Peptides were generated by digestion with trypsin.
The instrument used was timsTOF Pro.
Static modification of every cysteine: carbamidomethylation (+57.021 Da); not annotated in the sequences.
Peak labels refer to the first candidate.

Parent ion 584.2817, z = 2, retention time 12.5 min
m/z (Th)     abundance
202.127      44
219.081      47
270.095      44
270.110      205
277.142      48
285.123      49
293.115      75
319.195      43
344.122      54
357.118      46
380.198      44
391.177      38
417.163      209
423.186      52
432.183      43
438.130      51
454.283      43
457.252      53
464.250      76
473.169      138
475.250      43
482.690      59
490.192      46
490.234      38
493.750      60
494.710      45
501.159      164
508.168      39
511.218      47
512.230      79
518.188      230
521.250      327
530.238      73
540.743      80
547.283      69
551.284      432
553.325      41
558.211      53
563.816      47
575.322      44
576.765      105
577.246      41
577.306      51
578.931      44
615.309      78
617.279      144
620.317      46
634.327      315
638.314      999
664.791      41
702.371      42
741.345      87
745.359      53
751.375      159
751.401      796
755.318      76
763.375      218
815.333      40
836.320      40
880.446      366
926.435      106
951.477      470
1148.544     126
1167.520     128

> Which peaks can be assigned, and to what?
internal-SM 219.081; b3-H2O+ 270.110; b4+ 417.163; y4+ 464.250; b5-H2O+ 512.230; b5+ 530.238; y5+ 551.284; b6+ 617.279; y6-H2O+ 620.317; y6+ 638.314; y7+ 751.401; y8+ 880.446; y9+ 951.477

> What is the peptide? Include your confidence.
1) DTAELSSSMVK	99%

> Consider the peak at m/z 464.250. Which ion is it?
What appears at m/z 464.250 is y4+, namely the last 4 residues (SMVK), charge 1+.

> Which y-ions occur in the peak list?
y4, y5, y6, y7, y8 and y9.

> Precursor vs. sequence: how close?
Error in ppm: 0.0 (calculated m/z 584.2817).

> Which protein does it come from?
Phosphopantetheine adenylyltransferase (coaD, B2UMK0), residues 124 to 134.